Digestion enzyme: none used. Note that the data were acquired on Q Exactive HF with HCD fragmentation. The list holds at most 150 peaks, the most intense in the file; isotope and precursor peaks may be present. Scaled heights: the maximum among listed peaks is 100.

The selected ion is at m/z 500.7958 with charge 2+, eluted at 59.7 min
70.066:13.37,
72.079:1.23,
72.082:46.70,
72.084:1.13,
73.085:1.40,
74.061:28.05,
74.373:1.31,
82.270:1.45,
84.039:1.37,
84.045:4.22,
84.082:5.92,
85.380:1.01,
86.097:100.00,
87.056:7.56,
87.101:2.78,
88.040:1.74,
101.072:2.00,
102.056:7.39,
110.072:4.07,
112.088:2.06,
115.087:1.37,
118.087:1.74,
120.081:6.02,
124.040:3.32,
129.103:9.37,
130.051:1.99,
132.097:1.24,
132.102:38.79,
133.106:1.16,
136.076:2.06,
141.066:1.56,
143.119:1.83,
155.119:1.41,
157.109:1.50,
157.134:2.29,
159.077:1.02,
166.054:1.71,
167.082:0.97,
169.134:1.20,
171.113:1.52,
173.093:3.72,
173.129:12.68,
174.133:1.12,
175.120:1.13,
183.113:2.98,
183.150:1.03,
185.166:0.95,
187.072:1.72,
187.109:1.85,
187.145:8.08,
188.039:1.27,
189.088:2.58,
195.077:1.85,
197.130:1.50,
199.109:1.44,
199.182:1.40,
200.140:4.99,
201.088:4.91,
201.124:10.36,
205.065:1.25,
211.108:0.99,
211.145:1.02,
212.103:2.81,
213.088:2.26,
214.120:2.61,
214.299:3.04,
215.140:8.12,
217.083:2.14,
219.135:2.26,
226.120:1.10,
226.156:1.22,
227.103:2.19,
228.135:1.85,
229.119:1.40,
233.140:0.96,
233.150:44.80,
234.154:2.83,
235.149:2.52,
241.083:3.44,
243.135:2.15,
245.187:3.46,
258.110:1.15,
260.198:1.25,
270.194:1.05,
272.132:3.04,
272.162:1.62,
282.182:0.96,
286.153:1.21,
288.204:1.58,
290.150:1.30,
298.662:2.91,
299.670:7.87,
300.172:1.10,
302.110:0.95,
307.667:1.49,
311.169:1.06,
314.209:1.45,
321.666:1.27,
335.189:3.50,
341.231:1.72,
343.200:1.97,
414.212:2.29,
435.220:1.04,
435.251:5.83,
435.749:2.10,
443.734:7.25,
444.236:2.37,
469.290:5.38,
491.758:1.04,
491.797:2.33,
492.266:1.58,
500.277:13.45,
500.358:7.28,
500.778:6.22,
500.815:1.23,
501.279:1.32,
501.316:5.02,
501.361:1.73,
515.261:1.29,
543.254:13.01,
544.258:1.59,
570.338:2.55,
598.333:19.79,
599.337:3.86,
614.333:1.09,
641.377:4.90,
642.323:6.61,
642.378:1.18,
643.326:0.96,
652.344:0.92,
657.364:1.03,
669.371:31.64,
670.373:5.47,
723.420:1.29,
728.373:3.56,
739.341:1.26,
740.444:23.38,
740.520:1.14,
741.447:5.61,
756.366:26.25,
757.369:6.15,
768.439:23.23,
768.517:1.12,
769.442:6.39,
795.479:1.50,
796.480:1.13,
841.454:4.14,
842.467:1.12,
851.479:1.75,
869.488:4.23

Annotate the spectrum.
  132.102 y1 +L
  233.150 y2 +T
  270.194 b2 +RL
  341.231 b3 +A
  469.290 b4 +Q
  235.149 b4++
  598.333 b5 +E
  299.670 b5++
  669.371 b6 +A
  335.189 b6++
  768.439 b7 +V
  869.488 b8 +T
  435.251 b8++
  215.140 y2-H2O
  314.209 y3-H2O
  652.344 b6-NH3
  851.479 b8-H2O
  570.338 a5
  641.377 a6
  740.444 a7
  143.119 int AV-CO
  171.113 int AV
  173.093 int EA-CO
  173.129 int VT-CO
  183.113 int VT-H2O
  201.088 int EA
  201.124 int VT
  258.110 int QE
  272.162 int AVT
  72.082 V immonium
  74.061 T immonium
  84.045 E-H2O immonium
  86.097 L/I immonium
  101.072 Q immonium
  102.056 E immonium
  112.088 R-NH3 immonium
  73.085 V immonium iso1
  87.101 L/I immonium iso1
  133.106 y1 iso1
  174.133 int VT-CO iso1
  234.154 y2 iso1
  300.172 b5++ iso1
  435.749 b8++ iso1
  599.337 b5 iso1
  642.378 a6 iso1
  670.373 b6 iso1
  741.447 a7 iso1
  769.442 b7 iso1

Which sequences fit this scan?
RLAQEAVTL
Reliability: 99%

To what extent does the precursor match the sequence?
Calc. m/z 500.7929, error +5.7 ppm.

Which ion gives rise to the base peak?
m/z: 86.097 | Ion: L/I immonium | Description: the immonium ion of leucine or isoleucine

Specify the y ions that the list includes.
y1 and y2.